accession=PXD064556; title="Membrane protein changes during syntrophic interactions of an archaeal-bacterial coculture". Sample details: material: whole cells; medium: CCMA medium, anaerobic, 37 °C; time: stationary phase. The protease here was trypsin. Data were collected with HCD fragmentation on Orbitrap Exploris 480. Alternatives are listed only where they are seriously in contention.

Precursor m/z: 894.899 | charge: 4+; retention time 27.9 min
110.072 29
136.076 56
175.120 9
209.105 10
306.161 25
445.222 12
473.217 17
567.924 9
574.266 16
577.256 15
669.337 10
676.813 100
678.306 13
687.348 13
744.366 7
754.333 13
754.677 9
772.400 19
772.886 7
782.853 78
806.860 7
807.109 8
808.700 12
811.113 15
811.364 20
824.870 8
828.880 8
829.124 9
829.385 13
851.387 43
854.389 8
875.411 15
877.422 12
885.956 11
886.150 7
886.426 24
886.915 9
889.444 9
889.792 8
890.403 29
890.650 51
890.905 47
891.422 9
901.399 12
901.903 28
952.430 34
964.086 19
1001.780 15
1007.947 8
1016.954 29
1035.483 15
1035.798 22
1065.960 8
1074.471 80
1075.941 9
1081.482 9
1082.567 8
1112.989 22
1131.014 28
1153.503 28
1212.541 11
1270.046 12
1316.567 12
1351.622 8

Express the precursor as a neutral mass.
3575.567 Da = 4 × (m/z − 1.00728).

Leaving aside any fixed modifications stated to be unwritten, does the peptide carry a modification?
No, none.

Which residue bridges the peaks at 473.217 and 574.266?
Measured gap 101.049 versus residue mass 101.048: a match to threonine (T).

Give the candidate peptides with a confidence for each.
1. YTAHTLGMYDYLDETTHPDTREDVSTEEMR (very strong)

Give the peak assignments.
* 110.07 = imm. H
* 136.08 = imm. Y
* 175.12 = y1
* 209.11 = AH internal
* 306.16 = y2
* 445.22 = a4
* 473.22 = b4
* 567.92 = y14+++
* 574.27 = b5
* 577.26 = b10++
* 669.34 = b6-H2O
* 676.81 = y11++
* 678.31 = y17+++
* 687.35 = b6
* 744.37 = b7
* 754.33 = y19+++
* 782.85 = y13++
* 808.70 = y20+++
* 811.11 = y27++++
* 811.36 = y27++++ iso1
* 851.39 = y7
* 875.41 = b8
* 890.40 = precursor-H2O++++
* 890.65 = precursor-NH3++++
* 890.91 = precursor-NH3++++ iso1
* 901.40 = y22+++
* 901.90 = y15++
* 952.43 = y16++
* 964.09 = y24+++
* 1001.78 = y25+++
* 1007.95 = y17-H2O++
* 1016.95 = y17++
* 1065.96 = y18-NH3++
* 1074.47 = y18++
* 1112.99 = b19++
* 1131.01 = y19++
* 1153.50 = b10
* 1212.54 = y20++
* 1270.05 = y21++
* 1316.57 = b11